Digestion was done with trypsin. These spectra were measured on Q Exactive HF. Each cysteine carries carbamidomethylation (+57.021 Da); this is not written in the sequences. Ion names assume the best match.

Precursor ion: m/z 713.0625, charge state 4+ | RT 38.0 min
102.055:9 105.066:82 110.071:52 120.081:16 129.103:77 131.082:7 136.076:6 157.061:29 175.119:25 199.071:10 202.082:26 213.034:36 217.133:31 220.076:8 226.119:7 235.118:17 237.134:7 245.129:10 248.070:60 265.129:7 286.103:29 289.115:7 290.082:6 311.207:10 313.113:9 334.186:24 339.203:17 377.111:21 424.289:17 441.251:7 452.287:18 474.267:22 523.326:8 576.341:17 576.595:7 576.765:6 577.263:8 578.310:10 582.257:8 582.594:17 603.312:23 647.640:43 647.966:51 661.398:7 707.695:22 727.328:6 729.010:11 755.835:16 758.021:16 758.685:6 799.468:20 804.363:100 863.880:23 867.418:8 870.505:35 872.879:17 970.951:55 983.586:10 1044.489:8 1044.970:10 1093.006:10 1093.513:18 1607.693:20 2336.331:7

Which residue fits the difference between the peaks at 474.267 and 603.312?
A difference of 129.045 is observed; it matches glutamate (E), residue mass 129.043.

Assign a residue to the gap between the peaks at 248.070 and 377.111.
A difference of 129.041 is observed; it matches glutamate (E), residue mass 129.043.

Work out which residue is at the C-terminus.
Arginine, written R.

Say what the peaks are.
m/z 175.12: y(1) +R
m/z 474.27: y(4) +GLE
m/z 603.31: y(5) +E
m/z 576.77: y(9) 2+
m/z 727.33: y(12) 2+ +TAE
m/z 755.84: y(13) 2+ +G
m/z 1607.69: y(14) +P
m/z 804.36: y(14) 2+
m/z 872.88: y(15) 2+ +H
m/z 582.26: y(15) 3+
m/z 970.95: y(17) 2+ +PV
m/z 647.64: y(17) 3+
m/z 1044.49: y(18) 2+ +F
m/z 1093.01: y(19) 2+ +P
m/z 729.01: y(19) 3+
m/z 758.02: y(20) 3+ +S
m/z 248.07: b(2) +SC
m/z 377.11: b(3) +E
m/z 863.88: y(15)-H2O 2+
m/z 220.08: a(2)
m/z 202.08: int. SN
m/z 217.13: int. PF-CO
m/z 235.12: int. HP
m/z 237.13: int. VH
m/z 245.13: int. PF
m/z 289.12: int. SNS
m/z 290.08: int. CE
m/z 334.19: int. PVH
m/z 441.25: int. PFPV
m/z 578.31: int. PFPVH
m/z 102.06: imm. E
m/z 110.07: imm. H
m/z 120.08: imm. F
m/z 577.26: y(9) 2+ M+1
m/z 1093.51: y(19) 2+ M+1

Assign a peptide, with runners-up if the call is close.
SCESNSPFPVHPGTAECCTKEGLER
How sure: high

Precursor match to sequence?
By calculation the m/z is 713.0626, which means an error of -0.2 ppm.